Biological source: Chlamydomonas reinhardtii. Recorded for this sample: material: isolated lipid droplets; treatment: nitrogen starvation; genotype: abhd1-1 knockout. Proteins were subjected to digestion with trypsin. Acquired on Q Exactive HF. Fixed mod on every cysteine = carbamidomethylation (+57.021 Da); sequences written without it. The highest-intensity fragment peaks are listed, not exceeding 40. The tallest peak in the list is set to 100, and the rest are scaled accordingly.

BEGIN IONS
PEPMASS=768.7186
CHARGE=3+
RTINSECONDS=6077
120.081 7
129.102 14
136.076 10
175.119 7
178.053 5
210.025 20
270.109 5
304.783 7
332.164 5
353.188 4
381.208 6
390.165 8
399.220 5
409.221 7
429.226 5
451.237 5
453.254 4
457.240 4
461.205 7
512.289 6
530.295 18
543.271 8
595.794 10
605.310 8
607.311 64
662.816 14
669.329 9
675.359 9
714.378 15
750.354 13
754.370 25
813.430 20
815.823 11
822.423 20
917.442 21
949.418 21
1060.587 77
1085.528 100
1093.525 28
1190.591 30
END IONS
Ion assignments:
381.21  y3 +YAK
607.31  y5 +PE
754.37  y6 +F
917.44  y7 +Y
1085.53  y9 +PA
543.27  y9++
714.38  b6
813.43  b7 +V
129.10  y1-H2O
390.17  internal-PEY
461.21  internal-PEYA
120.08  F immonium
136.08  Y immonium
Putative peptide: KEVEDLVKYDPAYFPEYAK (90%)
Modified residues: none
Bonds covered: 7 of 18
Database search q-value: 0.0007
Observed mass: 2303.134 Da